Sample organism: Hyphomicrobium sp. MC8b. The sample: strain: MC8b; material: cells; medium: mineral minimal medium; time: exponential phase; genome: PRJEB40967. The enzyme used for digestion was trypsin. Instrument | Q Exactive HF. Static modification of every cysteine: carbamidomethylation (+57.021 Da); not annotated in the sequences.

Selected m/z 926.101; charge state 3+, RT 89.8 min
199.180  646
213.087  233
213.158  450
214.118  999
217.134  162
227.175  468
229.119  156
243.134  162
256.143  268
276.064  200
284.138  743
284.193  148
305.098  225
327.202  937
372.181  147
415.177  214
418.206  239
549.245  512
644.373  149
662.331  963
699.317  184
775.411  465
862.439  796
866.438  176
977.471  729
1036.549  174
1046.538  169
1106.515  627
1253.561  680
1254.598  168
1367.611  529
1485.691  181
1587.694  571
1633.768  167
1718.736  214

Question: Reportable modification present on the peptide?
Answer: No.

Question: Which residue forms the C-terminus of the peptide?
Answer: Arginine [R].

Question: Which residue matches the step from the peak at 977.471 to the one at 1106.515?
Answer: Between the peaks lies a gap of 129.044, matching glutamate (E), for which the residue mass is 129.043.

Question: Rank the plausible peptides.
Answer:
  NVLVAFMPWMGYNFEDSILMNER | very strong, 99%

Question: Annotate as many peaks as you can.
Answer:
214.12 → b_2
662.33 → y_5
327.20 → b_3
862.44 → y_7
284.14 → int(PW)
977.47 → y_8
1253.56 → y_10
199.18 → int(IL-CO)
1106.52 → y_9
1587.69 → y_13
1367.61 → y_11
549.25 → y_4
227.18 → int(IL)
775.41 → b_7
213.16 → int(VL)
256.14 → int(PW-CO)
418.21 → y_3
1718.74 → y_14
415.18 → int(MPW)
644.37 → b_6
284.19 → int(LVA)

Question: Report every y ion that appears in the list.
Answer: y3, y4, y5, y7, y8, y9, y10, y11, y13 and y14.

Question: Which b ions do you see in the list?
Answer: b2, b3, b6 and b7.